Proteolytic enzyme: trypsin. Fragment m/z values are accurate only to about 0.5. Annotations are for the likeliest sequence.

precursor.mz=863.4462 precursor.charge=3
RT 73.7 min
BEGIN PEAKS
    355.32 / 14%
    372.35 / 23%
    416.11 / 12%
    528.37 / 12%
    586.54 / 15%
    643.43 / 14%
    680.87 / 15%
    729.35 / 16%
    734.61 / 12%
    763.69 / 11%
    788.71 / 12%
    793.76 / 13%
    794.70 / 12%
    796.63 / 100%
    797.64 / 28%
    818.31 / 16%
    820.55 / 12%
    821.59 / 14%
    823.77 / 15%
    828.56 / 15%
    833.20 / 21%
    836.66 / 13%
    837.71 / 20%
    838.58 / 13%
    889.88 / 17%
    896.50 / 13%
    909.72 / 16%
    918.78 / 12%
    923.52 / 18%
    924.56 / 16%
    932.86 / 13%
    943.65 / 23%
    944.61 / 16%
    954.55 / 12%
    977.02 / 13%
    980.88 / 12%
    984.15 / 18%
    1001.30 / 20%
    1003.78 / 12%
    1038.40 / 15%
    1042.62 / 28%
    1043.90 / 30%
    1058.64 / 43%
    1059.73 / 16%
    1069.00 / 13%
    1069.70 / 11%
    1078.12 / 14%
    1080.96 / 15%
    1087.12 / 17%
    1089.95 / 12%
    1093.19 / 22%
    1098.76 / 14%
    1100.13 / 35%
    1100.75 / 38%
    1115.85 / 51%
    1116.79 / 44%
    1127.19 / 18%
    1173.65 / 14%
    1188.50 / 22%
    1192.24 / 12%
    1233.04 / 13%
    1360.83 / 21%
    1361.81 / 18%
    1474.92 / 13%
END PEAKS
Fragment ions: 372.35 y3 +QPK | 586.54 y5 +TL | 796.63 y7 +PL | 943.65 y8 +F | 1058.64 y9 +D | 1115.85 y10 +G | 793.76 y14^2 | 923.52 y16^2 +LF | 1188.50 y22^2 | 528.37 b5 | 1003.78 b10 | 1360.83 b13 +LDE | 680.87 b13^2 | 823.77 b16^2 +IGD | 355.32 y3-NH3 | 1043.90 b20-H2O^2 | 1100.13 b21-H2O^2 | 828.56 a9 | 1098.76 b11-H2O or y10-NH3 | 797.64 y7 isotope | 944.61 y8 isotope | 1059.73 y9 isotope | 1116.79 y10 isotope | 1361.81 b13 isotope
Proposed sequence: VNQADGGTLFLDEIGDFPLTLQPK
Confidence in the match: very strong
Mods: none | Chemical formula: C117H182N28O38 | Theoretical neutral mass: 2587.3170 Da | Error: -0.1 ppm | Share of listed intensity explained: 50% | Cleavages seen: 11 of 23 | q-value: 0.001 | Measured neutral mass: 2587.317 Da